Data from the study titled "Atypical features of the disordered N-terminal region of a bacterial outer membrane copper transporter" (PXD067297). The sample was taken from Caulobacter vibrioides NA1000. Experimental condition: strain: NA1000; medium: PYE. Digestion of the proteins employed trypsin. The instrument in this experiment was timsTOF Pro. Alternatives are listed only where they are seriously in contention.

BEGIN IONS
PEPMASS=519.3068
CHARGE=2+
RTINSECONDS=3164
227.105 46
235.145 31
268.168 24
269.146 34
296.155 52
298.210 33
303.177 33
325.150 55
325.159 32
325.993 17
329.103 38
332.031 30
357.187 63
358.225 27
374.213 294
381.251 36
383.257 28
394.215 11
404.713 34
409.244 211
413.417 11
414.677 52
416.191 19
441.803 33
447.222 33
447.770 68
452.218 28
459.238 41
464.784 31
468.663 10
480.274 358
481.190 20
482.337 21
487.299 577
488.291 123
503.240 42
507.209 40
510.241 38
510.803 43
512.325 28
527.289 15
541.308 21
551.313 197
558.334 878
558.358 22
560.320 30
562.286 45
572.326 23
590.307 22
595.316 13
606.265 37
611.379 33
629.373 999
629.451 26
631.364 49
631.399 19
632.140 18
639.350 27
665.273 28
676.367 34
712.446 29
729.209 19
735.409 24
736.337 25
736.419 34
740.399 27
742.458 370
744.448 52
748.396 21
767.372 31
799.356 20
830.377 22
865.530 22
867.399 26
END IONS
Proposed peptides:
* (pyro)-QAILAALAQR: almost certain, 99%
Modifications: cyclisation to pyroglutamate on the N-terminus
Formula: C46H80N14O13
Calculated monoisotopic mass: 1036.6029 Da
Precursor mass error: -3.7 ppm
Explained intensity: 70%
Bonds covered: 6 of 9
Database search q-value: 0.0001
Source protein: TetR-family transcriptional regulator (CCNA_00959, A0A0H3C519)
Position in protein: 61-70
Protein's organism: Caulobacter vibrioides
Observed mass: 1036.599 Da
Assigned peaks:
y6 629.373
y5 558.334
y4 487.299
y7 742.458
b5 480.274
y3 374.213
b4 409.244
b6 551.313
y3-NH3 357.187
b3 296.155
precursor-NH3 2+ 510.803
a4 381.251
y2 303.177
int. AIL 298.210
a3 268.168
y5-NH3 541.308